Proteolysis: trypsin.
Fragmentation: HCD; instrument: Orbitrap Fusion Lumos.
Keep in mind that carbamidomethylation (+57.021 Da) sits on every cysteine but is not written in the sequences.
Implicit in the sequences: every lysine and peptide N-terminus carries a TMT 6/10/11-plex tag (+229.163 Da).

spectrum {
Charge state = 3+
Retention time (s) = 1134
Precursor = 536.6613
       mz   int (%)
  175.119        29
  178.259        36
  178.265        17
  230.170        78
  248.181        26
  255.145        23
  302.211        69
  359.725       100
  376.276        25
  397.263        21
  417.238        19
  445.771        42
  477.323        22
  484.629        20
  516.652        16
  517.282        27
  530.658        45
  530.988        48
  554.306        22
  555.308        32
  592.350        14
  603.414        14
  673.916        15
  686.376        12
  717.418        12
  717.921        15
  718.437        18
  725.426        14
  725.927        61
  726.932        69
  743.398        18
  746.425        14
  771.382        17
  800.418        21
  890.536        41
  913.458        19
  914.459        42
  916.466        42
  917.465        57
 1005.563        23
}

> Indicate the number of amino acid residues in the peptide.
Its length is 8 residues.

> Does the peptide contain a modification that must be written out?
Yes, this peptide has deamidation on N4.

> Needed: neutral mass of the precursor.
Using (m/z − 1.00728) × 3, the mass is 1606.962 Da.

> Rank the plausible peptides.
1. KTSN[+0.9840]DAKR (high, 90%)

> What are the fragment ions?
175.119 is y1, 230.170 is cleaved tag, 302.211 is y3^2, 359.725 is y4^2, 417.238 is y5^2, 445.771 is b4^2, 530.658 is p-H2O^3, 530.988 is p-NH3^3, 603.414 is y3, 718.437 is y4, 890.536 is b4, 1005.563 is b5

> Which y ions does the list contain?
y1, y3, y4 and y5.

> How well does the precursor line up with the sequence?
The calculated m/z is 536.6610, so the error is +0.6 ppm.

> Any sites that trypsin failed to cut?
The enzyme failed to cut after K1 and K7, giving a count of 2.